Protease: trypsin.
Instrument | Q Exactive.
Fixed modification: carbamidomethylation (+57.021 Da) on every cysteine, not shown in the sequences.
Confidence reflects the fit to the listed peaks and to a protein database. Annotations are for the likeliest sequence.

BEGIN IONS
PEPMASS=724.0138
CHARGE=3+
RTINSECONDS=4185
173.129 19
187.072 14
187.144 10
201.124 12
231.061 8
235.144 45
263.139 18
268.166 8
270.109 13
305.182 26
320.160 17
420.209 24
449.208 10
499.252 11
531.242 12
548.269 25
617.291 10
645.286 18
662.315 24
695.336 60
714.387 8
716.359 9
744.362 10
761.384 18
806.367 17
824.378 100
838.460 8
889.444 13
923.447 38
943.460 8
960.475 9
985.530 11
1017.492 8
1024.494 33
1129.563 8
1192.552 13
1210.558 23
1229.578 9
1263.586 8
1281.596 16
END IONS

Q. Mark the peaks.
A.
305.182,y3
420.209,y4
695.336,y6
824.378,y7
923.447,y8
1024.494,y9
1210.558,y11
1281.596,y12
263.139,b2
320.160,b3
548.269,b5
662.315,b6
761.384,b7
889.444,b8
960.475,b9
1017.492,b10
531.242,y5-NH3
806.367,y7-H2O
1192.552,y11-H2O
1263.586,y12-H2O
645.286,b6-NH3
744.362,b7-NH3
943.460,b9-NH3
1229.578,b12-H2O
235.144,a2
173.129,int TV-CO
187.072,int GE
201.124,int TV

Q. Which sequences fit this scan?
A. VYGLDNVQAGETVEFQDGTK
Estimated confidence: 0.99
Other contenders: none in contention

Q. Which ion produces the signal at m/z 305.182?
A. m/z 305.182, ion y3, the last 3 residues (GTK), charge 1+.

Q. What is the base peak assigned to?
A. For m/z 824.378, the assignment is y7: the last 7 residues (EFQDGTK), charge 1+.

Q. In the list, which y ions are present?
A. y3, y4, y6, y7, y8, y9, y11 and y12.